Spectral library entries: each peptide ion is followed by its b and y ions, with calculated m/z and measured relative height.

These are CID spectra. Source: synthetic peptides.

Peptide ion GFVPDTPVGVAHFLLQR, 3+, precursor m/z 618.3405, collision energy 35
(205.097,3) b(2),
(303.178,1) y(2),
(304.166,8) b(3),
(401.218,1) b(4),
(407.240,1) y(6)++,
(416.262,1) y(3),
(442.759,1) y(7)++,
(492.293,1) y(8)++,
(516.245,1) b(5),
(520.804,1) y(9)++,
(529.346,1) y(4),
(570.338,1) y(10)++,
(589.304,1) b(12)++,
(618.864,1) y(11)++,
(662.838,1) b(13)++,
(669.388,1) y(12)++,
(676.414,1) y(5),
(719.380,1) b(14)++,
(726.902,1) y(13)++,
(775.428,100) y(14)++,
(775.922,100) b(15)++,
(813.414,1) b(8),
(813.473,1) y(6),
(824.962,6) y(15)++,
(870.436,1) b(9),
(884.510,1) y(7),
(969.504,1) b(10),
(983.578,1) y(8),
(1040.541,1) b(11),
(1040.600,1) y(9),
(1139.668,1) y(10),
(1236.721,1) y(11)

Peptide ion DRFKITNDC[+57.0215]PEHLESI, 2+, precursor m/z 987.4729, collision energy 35
(348.177,1) y(3),
(419.204,1) b(3),
(461.261,1) y(4),
(547.299,8) b(4),
(550.240,2) y(9)++,
(575.769,1) b(9)++,
(598.320,17) y(5),
(607.261,3) y(10)++,
(624.296,3) b(10)++,
(660.383,7) b(5),
(688.817,2) b(11)++,
(714.327,4) y(12)++,
(727.362,7) y(6),
(757.346,33) b(12)++,
(761.430,4) b(6),
(778.375,4) y(13)++,
(813.888,61) b(13)++,
(824.415,21) y(7),
(875.473,22) b(7),
(878.410,100) b(14)++,
(921.926,45) b(15)++,
(929.959,87) y(15)++,
(990.500,11) b(8),
(1099.472,6) y(9),
(1150.531,12) b(9),
(1213.515,6) y(10),
(1247.584,1) b(10),
(1314.563,19) y(11),
(1376.626,22) b(11),
(1427.647,5) y(12),
(1513.685,7) b(12),
(1555.742,2) y(13),
(1626.769,1) b(13),
(1702.811,1) y(14)

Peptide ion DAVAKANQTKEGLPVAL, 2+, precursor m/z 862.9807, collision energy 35
(286.140,6) b(3),
(302.207,1) y(3),
(357.177,5) b(4),
(399.260,37) y(4),
(399.709,37) b(8)++,
(450.233,1) b(9)++,
(464.279,1) y(9)++,
(485.272,3) b(5),
(512.344,2) y(5),
(514.280,1) b(10)++,
(528.308,1) y(10)++,
(556.309,9) b(6),
(569.366,2) y(6),
(585.330,1) y(11)++,
(607.312,1) b(12)++,
(620.848,1) y(12)++,
(663.854,4) b(13)++,
(670.352,6) b(7),
(684.896,10) y(13)++,
(698.408,6) y(7),
(712.381,5) b(14)++,
(720.414,8) y(14)++,
(761.915,25) b(15)++,
(769.949,5) y(15)++,
(797.433,33) b(16)++,
(798.410,11) b(8),
(805.467,24) y(16)++,
(826.503,9) y(8),
(899.458,6) b(9),
(927.551,12) y(9),
(1027.553,11) b(10),
(1055.609,4) y(10),
(1156.596,7) b(11),
(1169.652,14) y(11),
(1213.617,4) b(12),
(1240.690,21) y(12),
(1326.701,100) b(13),
(1368.785,4) y(13),
(1423.754,1) b(14),
(1439.822,2) y(14),
(1522.822,1) b(15),
(1538.890,1) y(15),
(1593.859,1) b(16)

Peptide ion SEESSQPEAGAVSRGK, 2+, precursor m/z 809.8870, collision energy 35
(346.124,4) b(3),
(360.235,1) y(3),
(373.219,1) y(8)++,
(433.157,3) b(4),
(447.267,8) y(4),
(486.267,3) y(10)++,
(520.189,3) b(5),
(546.336,6) y(5),
(550.296,1) y(11)++,
(593.812,5) y(12)++,
(617.373,4) y(6),
(637.328,14) y(13)++,
(648.247,4) b(6),
(674.394,13) y(7),
(701.850,17) y(14)++,
(736.834,1) b(15)++,
(745.300,15) b(7),
(745.432,15) y(8),
(766.371,1) y(15)++,
(874.342,5) b(8),
(874.474,5) y(9),
(945.380,2) b(9),
(971.527,100) y(10),
(1002.401,1) b(10),
(1073.438,2) b(11),
(1099.585,6) y(11),
(1172.507,2) b(12),
(1186.617,4) y(12),
(1259.539,1) b(13),
(1273.650,3) y(13),
(1402.692,1) y(14),
(1415.640,2) b(14),
(1472.661,1) b(15)

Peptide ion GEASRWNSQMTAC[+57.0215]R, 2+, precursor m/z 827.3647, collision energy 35
(258.108,2) b(3),
(335.150,3) y(2),
(345.140,1) b(4),
(401.186,1) b(7)++,
(406.187,5) y(3),
(427.186,1) y(7)++,
(484.208,2) y(8)++,
(501.242,10) b(5),
(507.234,8) y(4),
(508.731,2) b(9)++,
(574.251,1) b(10)++,
(577.247,1) y(9)++,
(638.275,10) y(5),
(655.298,4) y(10)++,
(660.294,1) b(12)++,
(687.321,2) b(6),
(698.814,4) y(11)++,
(734.333,100) y(12)++,
(740.309,1) b(13)++,
(766.333,7) y(6),
(798.854,4) y(13)++,
(801.364,10) b(7),
(853.365,14) y(7),
(888.396,3) b(8),
(967.408,12) y(8),
(1016.454,5) b(9),
(1147.495,9) b(10),
(1153.488,30) y(9),
(1248.543,5) b(11),
(1309.589,1) y(10),
(1319.580,9) b(12),
(1479.610,5) b(13)

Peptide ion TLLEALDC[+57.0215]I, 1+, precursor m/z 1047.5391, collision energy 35
(328.223,1) b(3),
(407.159,7) y(3),
(457.266,5) b(4),
(520.244,10) y(4),
(528.303,26) b(5),
(591.281,29) y(5),
(641.387,63) b(6),
(720.323,32) y(6),
(756.414,86) b(7),
(833.407,42) y(7),
(916.444,100) b(8),
(946.491,2) y(8)

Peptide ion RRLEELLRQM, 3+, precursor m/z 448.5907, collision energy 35
(150.058,13) y(1),
(157.108,11) b(2)++,
(213.650,9) b(3)++,
(274.155,3) y(4)++,
(278.117,49) y(2),
(278.172,49) b(4)++,
(313.210,8) b(2),
(330.697,6) y(5)++,
(342.693,84) b(5)++,
(395.218,7) y(6)++,
(399.235,100) b(6)++,
(426.294,28) b(3),
(434.218,49) y(3),
(455.777,24) b(7)++,
(459.739,2) y(7)++,
(516.281,8) y(8)++,
(533.828,42) b(8)++,
(547.302,56) y(4),
(555.336,3) b(4),
(594.332,4) y(9)++,
(597.857,29) b(9)++,
(660.386,58) y(5),
(684.379,4) b(5),
(789.429,20) y(6),
(797.463,4) b(6),
(918.471,3) y(7),
(1031.555,3) y(8)

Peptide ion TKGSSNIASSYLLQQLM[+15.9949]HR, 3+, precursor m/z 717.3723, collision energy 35
(230.110,3) y(3)++,
(230.150,3) b(2),
(231.121,1) b(5)++,
(287.171,1) b(3),
(288.143,1) b(6)++,
(312.178,2) y(2),
(350.682,1) y(5)++,
(374.203,2) b(4),
(380.203,1) b(8)++,
(459.213,3) y(3),
(461.235,1) b(5),
(471.253,3) y(7)++,
(572.297,7) y(4),
(575.278,2) b(6),
(605.309,5) b(12)++,
(609.327,4) y(9)++,
(661.851,6) b(13)++,
(688.362,16) b(7),
(696.359,38) y(11)++,
(700.356,13) y(5),
(725.880,1) b(14)++,
(731.877,4) y(12)++,
(759.400,3) b(8),
(788.419,4) y(13)++,
(789.910,5) b(15)++,
(828.414,5) y(6),
(845.441,4) y(14)++,
(846.432,6) b(9),
(846.452,6) b(16)++,
(888.957,9) y(15)++,
(932.473,6) y(16)++,
(941.499,5) y(7),
(960.983,100) y(17)++,
(988.499,6) b(18)++,
(1025.031,2) y(18)++,
(1054.583,2) y(8),
(1096.527,1) b(11),
(1209.611,2) b(12),
(1217.646,1) y(9),
(1304.678,1) y(10),
(1322.695,1) b(13),
(1391.710,1) y(11),
(1450.754,1) b(14),
(1462.747,1) y(12),
(1575.831,1) y(13),
(1689.874,1) y(14)

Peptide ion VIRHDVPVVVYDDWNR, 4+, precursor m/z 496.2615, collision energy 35
(169.445,2) b(4)+++,
(175.119,5) y(1),
(185.134,2) b(3)++,
(207.787,1) b(5)+++,
(213.160,1) b(2),
(238.124,3) y(3)++,
(273.161,2) b(7)+++,
(289.162,8) y(2),
(295.638,8) y(4)++,
(306.184,1) b(8)+++,
(311.177,2) b(5)++,
(339.206,3) b(9)+++,
(353.151,14) y(5)++,
(360.711,9) b(6)++,
(372.229,15) b(10)+++,
(409.238,3) b(7)++,
(426.584,18) b(11)+++,
(434.683,33) y(6)++,
(458.772,20) b(8)++,
(464.926,14) b(12)+++,
(475.241,31) y(3),
(484.217,17) y(7)++,
(503.268,3) b(13)+++,
(506.320,2) b(4),
(508.306,58) b(9)++,
(533.751,2) y(8)++,
(538.595,2) y(13)+++,
(557.840,100) b(10)++,
(565.295,4) b(14)+++,
(583.285,3) y(9)++,
(590.268,27) y(4),
(590.629,27) y(14)+++,
(603.309,3) b(15)+++,
(621.347,5) b(5),
(628.323,5) y(15)+++,
(639.372,31) b(11)++,
(681.346,3) y(11)++,
(696.885,10) b(12)++,
(705.295,31) y(5),
(720.415,8) b(6),
(754.399,13) b(13)++,
(807.389,1) y(13)++,
(817.468,1) b(7),
(847.438,1) b(14)++,
(868.358,13) y(6),
(885.440,1) y(14)++,
(904.460,1) b(15)++,
(916.536,1) b(8),
(941.982,1) y(15)++,
(967.427,1) y(7),
(1015.605,1) b(9)

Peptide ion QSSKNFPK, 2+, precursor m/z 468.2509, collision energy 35
(147.113,1) y(1),
(216.098,1) b(2),
(216.116,1) b(4)++,
(244.166,2) y(2),
(273.138,1) b(5)++,
(317.190,1) y(5)++,
(391.234,1) y(3),
(404.222,1) y(7)++,
(431.225,1) b(4),
(545.268,1) b(5),
(692.336,100) b(6),
(720.404,1) y(6),
(789.389,1) b(7),
(807.436,1) y(7)